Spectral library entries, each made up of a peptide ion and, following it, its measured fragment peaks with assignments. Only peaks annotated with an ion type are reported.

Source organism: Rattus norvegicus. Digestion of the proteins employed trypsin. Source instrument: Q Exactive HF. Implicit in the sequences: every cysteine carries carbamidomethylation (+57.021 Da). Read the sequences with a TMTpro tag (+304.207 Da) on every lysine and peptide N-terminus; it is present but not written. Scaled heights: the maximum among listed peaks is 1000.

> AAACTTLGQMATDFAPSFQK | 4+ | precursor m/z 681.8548
```
120.081: 453 = Imm-F
157.097: 77 = int(PS-CO)
167.081: 99 = int(PS-H2O)
185.092: 141 = int(PS)
186.087: 75 = int(GQ)
299.171: 46 = int(LGQ)
305.214: 99 = cleaved tag
376.251: 63 = b1
447.289: 181 = b2
451.320: 601 = y1
460.219: 48 = int(PSFQ)
518.326: 450 = b3
562.352: 179 = y2-NH3
579.379: 343 = y2
678.357: 350 = b4
709.420: 103 = y3-NH3
726.447: 273 = y3
761.393: 124 = b5-H2O
779.404: 162 = b5
796.454: 43 = y4-NH3
813.478: 252 = y4
852.462: 43 = a6
862.441: 773 = b6-H2O
880.452: 371 = b6
893.510: 62 = y5-NH3
910.532: 1000 = y5
975.525: 233 = b7-H2O
981.570: 96 = y6
993.536: 212 = b7
1050.558: 175 = b8
1178.615: 124 = b9
1309.657: 154 = b10
```
Certainty: very high, 99%

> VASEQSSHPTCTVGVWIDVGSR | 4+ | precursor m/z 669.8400
```
110.071: 201 = Imm-H
159.092: 638 = Imm-W
175.119: 106 = y1
305.214: 201 = cleaved tag
319.172: 140 = y3
418.240: 486 = y4
533.267: 718 = y5
646.352: 453 = y6
832.431: 503 = y7
988.521: 220 = y9
1102.580: 142 = a8
1130.574: 388 = b8
1328.674: 106 = b10
1460.710: 87 = a11
1488.705: 214 = b11
1561.760: 98 = a12
1571.744: 340 = b12-H2O
1589.754: 246 = b12
1660.827: 135 = a13
1670.811: 121 = b13-H2O
1688.821: 137 = b13
1727.829: 145 = b14-H2O
1745.843: 1000 = b14
1816.916: 190 = a15
1844.909: 335 = b15
```
Certainty: very high, 99%

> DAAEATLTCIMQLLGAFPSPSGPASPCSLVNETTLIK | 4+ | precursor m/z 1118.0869
```
120.081: 43 = Imm-F
242.150: 39 = int(QL)
260.106: 60 = int(MQ)
373.190: 77 = int(IMQ)
375.169: 37 = int(LTC)
410.202: 48 = int(PSGPA)
451.320: 620 = y1
497.235: 71 = int(PSGPAS)
533.221: 57 = int(CIMQ)
557.273: 41 = int(PCSLV)
562.315: 37 = b3
564.404: 507 = y2
677.488: 183 = y3
691.358: 93 = b4
762.396: 157 = b5
778.535: 176 = y4
845.432: 170 = b6-H2O
863.442: 312 = b6
879.583: 194 = y5
958.516: 407 = b7-H2O
976.527: 484 = b7
1008.625: 91 = y6
1059.563: 382 = b8-H2O
1077.574: 508 = b8
1079.078: 41 = y18-H2O++
1122.669: 272 = y7
1219.594: 381 = b9-H2O
1221.737: 126 = y8
1237.601: 313 = b9
1322.694: 34 = a10
1332.677: 36 = b10-H2O
1334.822: 34 = y9
1350.689: 550 = b10
1421.854: 34 = y10
1481.730: 463 = b11
1591.774: 55 = b12-H2O
1609.787: 145 = b12
1678.937: 312 = y12
1704.860: 74 = b13-H2O
1722.871: 1000 = b13
1765.968: 54 = y13
1835.957: 78 = b14
1892.976: 78 = b15
1934.058: 80 = y15
1991.080: 74 = y16
2175.165: 332 = y18
2341.234: 103 = y20-H2O
2359.249: 582 = y20
2506.320: 148 = y21
```
Certainty: very high, 99%

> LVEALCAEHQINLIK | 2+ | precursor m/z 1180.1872
```
305.214: 207 = cleaved tag
390.304: 160 = a1
418.298: 566 = b1
451.320: 1000 = y1
517.367: 368 = b2
564.404: 438 = y2
646.410: 516 = b3
677.488: 275 = y3
717.447: 571 = b4
791.531: 655 = y4
830.530: 538 = b5
904.615: 434 = y5
962.568: 72 = a6
990.561: 346 = b6
1015.648: 98 = y6-NH3
1032.674: 359 = y6
1061.598: 315 = b7
1162.651: 90 = a8
1169.733: 515 = y7
1171.182: 207 = precursor-H2O++
1190.641: 796 = b8
1298.776: 137 = y8
1299.702: 145 = a9
1327.700: 554 = b9
1369.815: 206 = y9
1427.765: 108 = a10
1455.759: 957 = b10
1529.843: 320 = y10
1568.842: 538 = b11
1642.927: 160 = y11
1654.894: 96 = a12
1664.866: 89 = b12-H2O
1682.884: 899 = b12
1713.964: 258 = y12
1767.975: 176 = a13
1777.950: 85 = b13-H2O
1795.969: 783 = b13
1843.008: 241 = y13
1881.056: 87 = a14
1909.052: 503 = b14
1942.077: 209 = y14
```
Certainty: very high, 99%